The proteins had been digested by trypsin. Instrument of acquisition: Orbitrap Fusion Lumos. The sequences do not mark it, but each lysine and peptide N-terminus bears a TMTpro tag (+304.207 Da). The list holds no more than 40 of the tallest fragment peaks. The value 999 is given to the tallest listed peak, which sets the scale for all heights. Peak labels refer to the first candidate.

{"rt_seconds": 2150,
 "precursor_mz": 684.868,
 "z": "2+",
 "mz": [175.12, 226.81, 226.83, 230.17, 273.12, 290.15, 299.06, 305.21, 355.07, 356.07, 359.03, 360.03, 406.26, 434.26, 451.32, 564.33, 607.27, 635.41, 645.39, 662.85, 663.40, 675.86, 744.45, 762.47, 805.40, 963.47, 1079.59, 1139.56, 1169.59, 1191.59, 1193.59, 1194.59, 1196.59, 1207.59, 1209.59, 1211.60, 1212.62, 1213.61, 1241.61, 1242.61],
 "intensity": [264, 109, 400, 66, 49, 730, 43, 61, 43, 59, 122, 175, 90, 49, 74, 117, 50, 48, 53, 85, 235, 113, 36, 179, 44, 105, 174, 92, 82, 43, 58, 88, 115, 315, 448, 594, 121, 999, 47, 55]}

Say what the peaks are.
175.12 (y1); 290.15 (y2); 607.27 (y5); 805.40 (y7); 963.47 (y9); 406.26 (b1); 564.33 (b3); 663.40 (b4); 762.47 (b5); 1079.59 (b8); 273.12 (y2-NH3); 645.39 (b4-H2O); 744.45 (b5-H2O); 635.41 (a4); 675.86 (precursor-H2O++); 305.21 (cleaved tag)

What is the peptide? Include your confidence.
{"TGTVVTTDDR": "confident, 99%"}

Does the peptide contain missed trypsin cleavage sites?
None.

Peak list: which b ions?
b1, b3, b4, b5 and b8.